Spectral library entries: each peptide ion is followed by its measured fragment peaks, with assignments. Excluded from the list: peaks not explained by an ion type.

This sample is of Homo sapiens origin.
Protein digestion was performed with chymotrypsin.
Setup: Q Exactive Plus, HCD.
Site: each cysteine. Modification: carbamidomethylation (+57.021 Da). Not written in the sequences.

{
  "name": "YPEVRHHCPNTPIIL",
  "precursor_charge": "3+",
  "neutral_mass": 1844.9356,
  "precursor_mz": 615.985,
  "mz": [1079.483, 1051.481, 919.451, 857.925, 849.411, 848.922, 801.384, 792.876, 792.375, 744.843, 735.836, 696.315, 687.311, 645.793, 645.332, 588.769, 540.244, 523.288, 473.180, 410.199, 390.165, 313.150, 295.139, 261.123, 245.185, 233.128, 227.175, 212.103, 211.144, 183.149, 136.075, 132.102, 110.071, 102.055],
  "intensity": [16, 3, 14, 11, 3, 2, 100, 13, 7, 26, 16, 54, 70, 20, 5, 2, 12, 8, 2, 3, 2, 8, 5, 4, 42, 2, 6, 4, 7, 9, 12, 48, 5, 3],
  "ann": ["b8", "a8", "b7", "b14^2+", "b14-NH3^2+", "b14-H2O^2+", "b13^2+", "b13-NH3^2+", "b13-H2O^2+", "b12^2+", "b12-H2O^2+", "b11^2+", "b11-H2O^2+", "b10^2+", "b5", "b9^2+", "b8^2+", "internal-PNTPI", "internal-CPNT", "internal-PNTP", "b3", "internal-PNT", "internal-PNT-H2O", "b2", "y2", "a2", "y2-H2O", "internal-PN", "internal-PI", "internal-PI-CO", "imm. Y", "y1", "imm. H", "imm. E"]
}
Confidence in the match: confident

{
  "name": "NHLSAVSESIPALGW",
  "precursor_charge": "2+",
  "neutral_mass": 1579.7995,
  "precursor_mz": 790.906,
  "mz": [1206.607, 1038.520, 1020.509, 1010.529, 925.434, 907.424, 897.444, 838.404, 820.391, 709.360, 691.350, 622.330, 605.306, 594.333, 568.285, 559.284, 543.292, 523.261, 510.757, 505.249, 463.220, 454.215, 452.225, 446.238, 375.203, 365.192, 339.202, 282.181, 262.118, 252.109, 244.110, 235.082, 211.144, 205.097, 201.123, 183.149, 173.128, 171.112, 169.097, 159.091, 143.118, 141.102, 110.071, 102.055],
  "intensity": [10, 25, 63, 7, 30, 45, 3, 16, 12, 8, 6, 42, 3, 5, 3, 3, 100, 15, 8, 10, 4, 12, 9, 3, 24, 16, 24, 43, 41, 16, 5, 3, 6, 35, 5, 7, 4, 5, 64, 13, 4, 18, 4, 4],
  "ann": ["b12", "b10", "b10-H2O", "a10", "b9", "b9-H2O", "a9", "b8", "b8-H2O", "b7", "b7-H2O", "b6", "b6-NH3", "a6", "b11^2+", "b11-H2O^2+", "y5", "b5", "b10-H2O^2+", "b5-H2O", "b9^2+", "b9-H2O^2+", "b4", "y4", "y3", "b3", "internal-PALG", "internal-IPA", "y2", "b2", "y2-H2O", "b2-NH3", "internal-IP", "y1", "internal-LS", "internal-IP-CO", "internal-LS-CO", "internal-AV", "internal-PA", "imm. W", "internal-AV-CO", "internal-PA-CO", "imm. H", "imm. E"]
}
Confidence in the match: confident

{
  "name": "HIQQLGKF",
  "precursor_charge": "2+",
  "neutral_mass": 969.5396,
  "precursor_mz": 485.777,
  "mz": [805.461, 720.403, 703.380, 677.373, 660.352, 649.377, 620.352, 592.353, 575.323, 507.267, 479.273, 476.768, 464.287, 379.209, 370.207, 361.198, 351.203, 299.207, 294.181, 254.138, 251.150, 223.155, 166.086, 120.081, 110.072, 101.071],
  "intensity": [5, 11, 13, 30, 9, 7, 18, 11, 6, 36, 4, 5, 7, 11, 12, 17, 12, 7, 17, 4, 42, 64, 27, 51, 100, 8],
  "ann": ["b7", "y6", "y6-NH3", "b6", "b6-NH3", "a6", "b5", "a5", "y5-NH3", "b4", "a4", "precursor-H2O^2+", "y4", "b3", "internal-IQQ", "b3-H2O", "y3", "internal-LGK", "y2", "b4^2+", "b2", "a2", "y1", "imm. F", "imm. H", "imm. Q"]
}
Confidence in the match: confident

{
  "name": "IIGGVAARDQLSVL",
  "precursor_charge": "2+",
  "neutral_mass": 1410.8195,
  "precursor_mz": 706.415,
  "mz": [1185.656, 1181.665, 1163.649, 1128.636, 1094.629, 1066.637, 981.546, 972.543, 901.507, 582.328, 491.277, 440.285, 412.291, 341.217, 284.195, 231.170, 227.174, 199.180, 132.102, 101.071],
  "intensity": [80, 15, 12, 7, 10, 7, 9, 33, 9, 5, 9, 5, 5, 7, 5, 13, 33, 100, 8, 5],
  "ann": ["y12", "b12", "b12-H2O", "y11", "b11", "a11", "b10", "y9", "y8", "b12-H2O^2+", "b10^2+", "b5", "a5", "b4", "b3", "y2", "b2", "a2", "y1", "imm. Q"]
}
Confidence in the match: confident